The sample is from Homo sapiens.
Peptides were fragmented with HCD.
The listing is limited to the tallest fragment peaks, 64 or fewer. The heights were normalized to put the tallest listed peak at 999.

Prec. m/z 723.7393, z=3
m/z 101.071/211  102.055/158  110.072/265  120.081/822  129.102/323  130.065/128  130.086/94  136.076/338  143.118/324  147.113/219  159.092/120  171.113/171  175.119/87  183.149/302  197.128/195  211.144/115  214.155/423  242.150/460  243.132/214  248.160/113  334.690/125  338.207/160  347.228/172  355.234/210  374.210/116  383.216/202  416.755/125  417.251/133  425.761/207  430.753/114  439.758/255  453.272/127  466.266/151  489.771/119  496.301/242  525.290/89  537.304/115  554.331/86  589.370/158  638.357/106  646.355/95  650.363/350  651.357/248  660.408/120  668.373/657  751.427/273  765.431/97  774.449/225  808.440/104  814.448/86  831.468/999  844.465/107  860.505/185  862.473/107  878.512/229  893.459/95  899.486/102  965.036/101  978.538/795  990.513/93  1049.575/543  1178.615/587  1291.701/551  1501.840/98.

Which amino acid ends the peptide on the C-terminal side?
Asparagine [N].

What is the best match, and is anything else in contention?
- QLLQANPILEAFGNAKTVKN	almost certain

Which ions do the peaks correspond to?
831.468 [y8], 120.081 [imm F], 978.538 [y9], 668.373 [b6], 1178.615 [y11], 1291.701 [y12], 1049.575 [y10], 242.150 [b2], 214.155 [a2], 650.363 [b6-18], 183.149 [PI-28 internal], 751.427 [y14^2+], 878.512 [b8], 774.449 [y7], 243.132 [LE internal], 101.071 [a1], 355.234 [b3], 860.505 [b8-18], 338.207 [b3-17], 102.055 [imm E], 589.370 [y5], 466.266 [b4-17], 453.272 [PILE internal], 660.408 [y6], 489.771 [y9^2+], 537.304 [b5-17], 211.144 [PI internal], 808.440 [y15^2+], 899.486 [y17-17^2+], 1501.840 [y14], 765.431 [b7], 646.355 [y12^2+], 525.290 [y10^2+], 554.331 [b5], 814.448 [y8-17]